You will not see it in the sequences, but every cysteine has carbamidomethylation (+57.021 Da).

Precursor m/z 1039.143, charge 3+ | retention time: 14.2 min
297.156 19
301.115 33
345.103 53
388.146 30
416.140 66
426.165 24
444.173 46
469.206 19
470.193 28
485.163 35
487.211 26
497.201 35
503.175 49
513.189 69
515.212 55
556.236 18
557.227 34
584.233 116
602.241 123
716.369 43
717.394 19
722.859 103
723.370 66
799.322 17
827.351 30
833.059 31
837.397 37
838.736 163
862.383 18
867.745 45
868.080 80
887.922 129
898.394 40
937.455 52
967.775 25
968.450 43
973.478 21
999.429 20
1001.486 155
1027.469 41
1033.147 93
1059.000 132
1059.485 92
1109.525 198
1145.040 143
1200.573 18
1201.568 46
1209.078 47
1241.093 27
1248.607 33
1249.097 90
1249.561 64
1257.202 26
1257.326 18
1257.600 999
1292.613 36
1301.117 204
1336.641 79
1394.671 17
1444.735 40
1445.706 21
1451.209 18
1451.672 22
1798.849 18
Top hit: VDGGDASPQATDGAVTNDSRPATTDEAAAQAR, 90%
Bond coverage: 15 of 31; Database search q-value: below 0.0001; Organism: Myxococcus xanthus; Stretches of unproven order: V1-D2, G3-D5, G13-A14, N17-D18, S19-R20, P21-D25, E26-R32
What each peak is: y25^2+ at 1257.600; y26^2+ at 1301.117; y22^2+ at 1109.525; y20^2+ at 1001.486; y23^2+ at 1145.040; y21^2+ at 1059.000; y17^2+ at 887.922; b7 at 602.241; b7-H2O at 584.233; y14^2+ at 722.859; p-H2O^3+ at 1033.147; y25-NH3^2+ at 1249.097; y27^2+ at 1336.641; b6 at 515.212; DGGD internal at 345.103; y18^2+ at 937.455; y24^2+ at 1209.078; b5 at 444.173; y12 at 1201.568; y7 at 716.369; b10 at 898.394; y14 at 1444.735; y16^2+ at 837.397; y26-NH3^2+ at 1292.613; b6-H2O at 497.201; GGDA internal at 301.115; y25-H2O^2+ at 1248.607; b9 at 827.351; y30^3+ at 967.775; b5-H2O at 426.165; b11 at 999.429; PQA internal at 297.156; y24-NH3^2+ at 1200.573

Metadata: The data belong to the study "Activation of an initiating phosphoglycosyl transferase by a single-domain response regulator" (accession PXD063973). The sample material stems from Myxococcus xanthus DK 1622. Conditions of this sample: strain: DK1622 background; material: cells. Protease: trypsin. Instrument used: Orbitrap Exploris 480. Fragmentation used: HCD.